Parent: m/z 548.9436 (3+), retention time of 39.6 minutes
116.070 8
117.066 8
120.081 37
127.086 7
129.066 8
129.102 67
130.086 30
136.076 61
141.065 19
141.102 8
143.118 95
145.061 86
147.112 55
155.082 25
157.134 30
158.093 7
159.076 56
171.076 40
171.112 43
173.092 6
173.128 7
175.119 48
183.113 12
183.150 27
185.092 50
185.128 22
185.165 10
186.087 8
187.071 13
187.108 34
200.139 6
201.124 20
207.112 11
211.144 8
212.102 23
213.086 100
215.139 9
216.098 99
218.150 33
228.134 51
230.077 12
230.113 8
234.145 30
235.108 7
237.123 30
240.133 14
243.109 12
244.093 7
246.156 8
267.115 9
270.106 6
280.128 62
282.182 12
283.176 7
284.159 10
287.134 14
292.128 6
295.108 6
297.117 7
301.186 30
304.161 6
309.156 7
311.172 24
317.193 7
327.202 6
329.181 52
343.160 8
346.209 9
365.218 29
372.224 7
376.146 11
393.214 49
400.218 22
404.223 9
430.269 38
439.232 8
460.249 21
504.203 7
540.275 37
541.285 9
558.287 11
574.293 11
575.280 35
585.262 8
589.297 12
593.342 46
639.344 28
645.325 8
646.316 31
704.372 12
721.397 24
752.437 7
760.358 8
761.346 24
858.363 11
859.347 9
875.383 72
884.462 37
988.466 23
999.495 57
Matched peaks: 147.112 y1+ | 218.150 y2+ | 346.209 y3+ | 460.249 y4+ | 575.280 y5+ | 646.316 y6+ | 761.346 y7+ | 875.383 y8+ | 988.466 y9+ | 145.061 b2+ | 216.098 b3+ | 329.181 b4+ | 400.218 b5+ | 558.287 b7+ | 129.102 y1-H2O+ | 130.086 y1-NH3+ | 200.139 y2-H2O+ | 201.124 y2-NH3+ | 858.363 y8-NH3+ | 311.172 b4-H2O+ | 439.232 b6-H2O+ | 540.275 b7-H2O+ | 639.344 b8-H2O+ | 117.066 a2+ | 301.186 a4+ | 372.224 a5+ | 212.102 AGT-H2O internal | 230.113 AGT internal | 327.202 VLN internal | 343.160 LND internal
Proposed sequence: SGALAGTVLNDAN[+0.9840]NQAK (very likely) or SGALAGTVLNDANN[+0.9840]QAK (long shot)
Positional isomers that this scan does not fully resolve.
Calculated monoisotopic mass: 1643.8115 Da
Precursor error: -1.5 ppm
Bond coverage: 14 of 16
From protein: D-galactose/methyl-galactoside binding periplasmic protein MglB (mglB, P0AEE5)
Protein positions: 270-286
Organism: Escherichia coli
Residues the ladder does not order: S1-G2, G6-T7

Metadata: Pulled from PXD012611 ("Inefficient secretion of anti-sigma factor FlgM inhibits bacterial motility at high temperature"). Derived from Escherichia coli. Recorded for this sample: run type: fraction series; material: cells; pool: peptides of all growth temperatures (37°C and 42°C); extract: high pH reversed-phase peptide fraction. Digested with trypsin. Which instrument? Q Exactive.